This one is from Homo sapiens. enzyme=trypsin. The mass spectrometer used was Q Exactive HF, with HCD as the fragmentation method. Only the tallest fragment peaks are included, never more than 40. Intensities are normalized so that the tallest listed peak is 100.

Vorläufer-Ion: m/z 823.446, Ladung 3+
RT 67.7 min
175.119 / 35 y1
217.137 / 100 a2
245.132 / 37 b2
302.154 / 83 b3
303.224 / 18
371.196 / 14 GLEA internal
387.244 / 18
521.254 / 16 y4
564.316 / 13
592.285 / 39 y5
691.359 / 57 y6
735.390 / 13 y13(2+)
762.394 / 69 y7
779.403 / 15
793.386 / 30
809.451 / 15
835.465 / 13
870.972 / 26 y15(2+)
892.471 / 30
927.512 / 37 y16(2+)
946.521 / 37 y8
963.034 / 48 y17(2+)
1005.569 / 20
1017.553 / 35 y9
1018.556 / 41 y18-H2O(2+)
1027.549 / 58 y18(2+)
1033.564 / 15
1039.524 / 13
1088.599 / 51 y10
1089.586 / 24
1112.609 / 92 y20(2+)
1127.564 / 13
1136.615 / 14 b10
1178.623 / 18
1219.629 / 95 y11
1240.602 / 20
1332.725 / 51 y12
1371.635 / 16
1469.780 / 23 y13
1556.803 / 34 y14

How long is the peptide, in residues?
Number of residues: 22.

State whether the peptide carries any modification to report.
Yes, the peptide carries propionylation on K8 and propionylation on K15.

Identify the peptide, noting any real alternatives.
{"LMGLEALK(+56.03)SHIMAAK(+56.03)AVANTMR": "high"}

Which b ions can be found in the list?
b2, b3 and b10.

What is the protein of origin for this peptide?
T-complex protein 1 subunit epsilon (CCT5, P48643), residues 28 to 49.

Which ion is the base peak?
m/z 217.137 represents a2, namely the first 2 residues (LM), charge 1+, minus CO.

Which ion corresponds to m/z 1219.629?
The annotation at m/z 1219.629 is y11, which stands for the last 11 residues (MAAKAVANTMR), charge 1+.